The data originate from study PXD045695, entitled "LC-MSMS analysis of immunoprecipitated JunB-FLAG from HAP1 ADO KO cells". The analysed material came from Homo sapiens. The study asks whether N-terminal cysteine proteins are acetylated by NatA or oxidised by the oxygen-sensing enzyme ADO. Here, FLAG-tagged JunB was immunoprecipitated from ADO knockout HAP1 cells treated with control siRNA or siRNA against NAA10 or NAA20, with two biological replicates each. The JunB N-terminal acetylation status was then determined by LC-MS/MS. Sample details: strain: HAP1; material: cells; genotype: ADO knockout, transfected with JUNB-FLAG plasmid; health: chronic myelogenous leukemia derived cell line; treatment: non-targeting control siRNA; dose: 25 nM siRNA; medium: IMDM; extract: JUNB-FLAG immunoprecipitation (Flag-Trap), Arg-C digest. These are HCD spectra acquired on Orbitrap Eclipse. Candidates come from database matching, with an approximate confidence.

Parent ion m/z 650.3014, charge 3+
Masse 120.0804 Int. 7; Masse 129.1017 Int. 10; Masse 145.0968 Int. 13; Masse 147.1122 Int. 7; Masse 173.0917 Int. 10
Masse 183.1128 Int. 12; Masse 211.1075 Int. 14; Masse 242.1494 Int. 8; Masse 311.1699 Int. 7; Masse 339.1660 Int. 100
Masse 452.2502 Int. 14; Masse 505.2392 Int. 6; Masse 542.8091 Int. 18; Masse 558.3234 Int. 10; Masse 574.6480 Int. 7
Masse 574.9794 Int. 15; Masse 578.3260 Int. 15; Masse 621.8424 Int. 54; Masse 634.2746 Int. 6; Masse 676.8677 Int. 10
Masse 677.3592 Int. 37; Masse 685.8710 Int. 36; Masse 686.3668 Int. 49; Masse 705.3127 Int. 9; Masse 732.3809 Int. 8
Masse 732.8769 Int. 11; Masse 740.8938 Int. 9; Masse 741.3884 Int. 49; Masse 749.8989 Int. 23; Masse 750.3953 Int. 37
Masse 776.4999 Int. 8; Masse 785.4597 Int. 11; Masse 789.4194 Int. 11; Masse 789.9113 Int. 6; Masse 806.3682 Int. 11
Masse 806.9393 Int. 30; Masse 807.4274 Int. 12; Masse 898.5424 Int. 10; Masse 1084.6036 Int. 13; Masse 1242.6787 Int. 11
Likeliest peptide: STSTLYSQFQTAESENR, probability 90%
PTMs: none
Precursor error: +0.7 ppm
Intensity explained: 5%
Bond coverage: 4 of 16
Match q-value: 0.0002
From protein: Myotubularin-related protein 5 (SBF1, O95248)
Precursor neutral mass: 1947.882 Da
Ion assignments: 806.37 [y7]; 705.31 [y6]; 120.08 [imm. F]; 634.27 [y5]; 505.24 [y4]